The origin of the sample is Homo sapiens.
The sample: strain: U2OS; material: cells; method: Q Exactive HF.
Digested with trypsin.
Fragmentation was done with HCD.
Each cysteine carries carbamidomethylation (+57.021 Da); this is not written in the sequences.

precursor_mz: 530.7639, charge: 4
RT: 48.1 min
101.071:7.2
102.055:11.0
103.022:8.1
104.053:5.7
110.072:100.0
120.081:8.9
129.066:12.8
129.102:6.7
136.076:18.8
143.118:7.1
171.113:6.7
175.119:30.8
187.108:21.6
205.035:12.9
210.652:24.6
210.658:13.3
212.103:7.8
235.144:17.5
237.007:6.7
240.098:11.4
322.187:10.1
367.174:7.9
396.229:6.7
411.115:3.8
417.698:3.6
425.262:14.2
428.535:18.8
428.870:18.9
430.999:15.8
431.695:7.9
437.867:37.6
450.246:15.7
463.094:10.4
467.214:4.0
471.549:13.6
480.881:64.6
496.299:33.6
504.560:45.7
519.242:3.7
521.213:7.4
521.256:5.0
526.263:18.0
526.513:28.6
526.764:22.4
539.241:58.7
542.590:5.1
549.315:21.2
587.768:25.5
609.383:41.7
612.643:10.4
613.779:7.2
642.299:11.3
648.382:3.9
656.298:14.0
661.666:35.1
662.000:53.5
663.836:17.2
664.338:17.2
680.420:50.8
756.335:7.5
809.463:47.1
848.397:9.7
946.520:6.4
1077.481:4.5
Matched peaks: 175.119 [y1 +R], 425.262 [y3 +HL], 496.299 [y4 +A], 609.383 [y5 +L], 680.420 [y6 +A], 809.463 [y7 +E], 946.520 [y8 +H], 612.643 [y16+++], 661.666 [y17+++ +F], 367.174 [b5++], 431.695 [b6++ +E], 467.214 [b7++ +A], 1077.481 [b9 +SG], 539.241 [b9++], 587.768 [b10++ +P], 656.298 [b11++ +H], 437.867 [b11+++], 480.881 [b12+++ +E], 756.335 [b13++ +A], 504.560 [b13+++], 848.397 [b15++ +LA], 396.229 [y7-H2O++], 526.263 [parent-H2O++++], 526.513 [parent-NH3++++], 322.187 [internal-LAH], 102.055 [E immonium], 110.072 [H immonium], 120.081 [F immonium], 136.076 [Y immonium], 526.764 [parent-NH3++++ 13C], 662.000 [y17+++ 13C]
Rank 1: HFRYEEASGPHEALAHLR (prob. 99%)
Modified residues: none | Elemental formula: C94H138N30O27 | Mass error: -3.9 ppm | Intensity explained: 69% | Backbone bonds with an ion: 13 of 17 | Species: Homo sapiens | Order not fixed by the main ion series: R3-E5, S8-G9, H16-L17